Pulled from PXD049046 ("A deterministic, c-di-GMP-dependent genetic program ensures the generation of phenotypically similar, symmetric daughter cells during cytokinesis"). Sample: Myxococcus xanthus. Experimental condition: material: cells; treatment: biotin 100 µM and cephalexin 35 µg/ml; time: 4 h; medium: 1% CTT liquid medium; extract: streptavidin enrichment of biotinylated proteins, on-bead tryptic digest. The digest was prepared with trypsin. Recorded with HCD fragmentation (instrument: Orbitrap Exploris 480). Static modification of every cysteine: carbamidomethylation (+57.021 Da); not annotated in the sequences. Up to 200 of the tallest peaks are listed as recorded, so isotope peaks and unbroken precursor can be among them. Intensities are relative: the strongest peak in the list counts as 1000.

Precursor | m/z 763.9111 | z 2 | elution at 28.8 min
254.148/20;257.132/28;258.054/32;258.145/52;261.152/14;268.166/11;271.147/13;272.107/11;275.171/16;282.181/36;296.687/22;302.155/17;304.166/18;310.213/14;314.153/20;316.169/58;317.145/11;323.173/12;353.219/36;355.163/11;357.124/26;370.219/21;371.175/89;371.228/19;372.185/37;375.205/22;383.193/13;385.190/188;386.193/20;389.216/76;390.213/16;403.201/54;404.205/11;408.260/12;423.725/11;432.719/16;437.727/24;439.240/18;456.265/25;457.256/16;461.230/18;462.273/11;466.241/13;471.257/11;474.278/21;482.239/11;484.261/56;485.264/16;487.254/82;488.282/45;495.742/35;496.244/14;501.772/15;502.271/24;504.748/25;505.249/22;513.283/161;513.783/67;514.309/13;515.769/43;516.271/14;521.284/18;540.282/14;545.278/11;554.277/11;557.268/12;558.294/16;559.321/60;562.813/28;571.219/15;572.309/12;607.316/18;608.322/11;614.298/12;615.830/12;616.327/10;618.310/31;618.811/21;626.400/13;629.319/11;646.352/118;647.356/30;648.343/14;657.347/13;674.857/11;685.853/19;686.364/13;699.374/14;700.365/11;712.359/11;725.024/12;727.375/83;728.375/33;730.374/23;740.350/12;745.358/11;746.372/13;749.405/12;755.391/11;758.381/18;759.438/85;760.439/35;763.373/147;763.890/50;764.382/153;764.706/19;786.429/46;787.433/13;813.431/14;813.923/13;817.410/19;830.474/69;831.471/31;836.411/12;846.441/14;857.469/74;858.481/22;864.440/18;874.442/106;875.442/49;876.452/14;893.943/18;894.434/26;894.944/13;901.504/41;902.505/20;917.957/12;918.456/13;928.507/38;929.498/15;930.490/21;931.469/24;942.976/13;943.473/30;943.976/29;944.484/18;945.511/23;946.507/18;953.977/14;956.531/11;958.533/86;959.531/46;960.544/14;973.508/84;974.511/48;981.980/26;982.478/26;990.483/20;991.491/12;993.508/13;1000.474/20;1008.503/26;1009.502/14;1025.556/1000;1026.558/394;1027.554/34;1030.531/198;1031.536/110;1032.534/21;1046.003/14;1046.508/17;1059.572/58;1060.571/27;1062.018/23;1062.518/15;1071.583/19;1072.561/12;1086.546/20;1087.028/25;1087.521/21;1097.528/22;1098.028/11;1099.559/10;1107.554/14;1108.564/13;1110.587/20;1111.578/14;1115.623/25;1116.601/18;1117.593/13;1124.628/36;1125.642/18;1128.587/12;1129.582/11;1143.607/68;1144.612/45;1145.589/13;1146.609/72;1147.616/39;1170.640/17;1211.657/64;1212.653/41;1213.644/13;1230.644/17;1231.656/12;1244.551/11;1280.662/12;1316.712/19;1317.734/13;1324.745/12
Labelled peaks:
m/z 626.400: y_5+
m/z 786.429: y_6+ +C
m/z 857.469: y_7+ +A
m/z 928.507: y_8+ +A
m/z 1025.556: y_9+ +P
m/z 513.283: y_9++
m/z 1124.628: y_10+ +V
m/z 562.813: y_10++
m/z 1211.657: y_11+ +S
m/z 1324.745: y_12+ +L
m/z 316.169: b_3+ +AML
m/z 403.201: b_4+ +S
m/z 502.271: b_5+ +V
m/z 385.190: b_4-H2O+
m/z 484.261: b_5-H2O+
m/z 375.205: a_4+
m/z 474.278: a_5+
m/z 755.391: precursor-NH3++
m/z 268.166: int(VPA)
m/z 371.175: int(CLP)
m/z 386.193: b_4-H2O+ 13C
m/z 404.205: b_4+ 13C
m/z 485.264: b_5-H2O+ 13C
m/z 513.783: y_9++ 13C
m/z 787.433: y_6+ 13C
m/z 1026.558: y_9+ 13C
m/z 1027.554: y_9+ 13C2
m/z 1212.653: y_11+ 13C
Top hit: AMLSVPAACLPQIR
Confidence in the match: 0.90
Runners-up: none found
PTMs: only the fixed ones | Elemental formula: C66H115N19O18S2 | Theoretical neutral mass: 1525.8109 Da | Precursor mass error: -2.1 ppm | Cleavages seen: 8 of 13 | Source protein: Glycerol kinase (glpK, Q1CXI5) | Location: 206-219 | Order taken from the database: A1-M2, L10-R14
Another precursor seems to contribute: AAREEGIFVGISTGAALSAVNQK (3+, m/z 763.74): y_2+ 275.171, y_3+ 389.216, y_4+ 488.282, b_5+ 557.268, y_5+ 559.321, y_6+ 646.352, b_7+ 727.375, y_7+ 759.438, y_8+ 830.474, b_8+ 874.442, y_10+ 958.533, b_9+ 973.508, b_10+ 1030.531, y_12+ 1146.609, b_12+ 1230.644, y_14+ 1316.712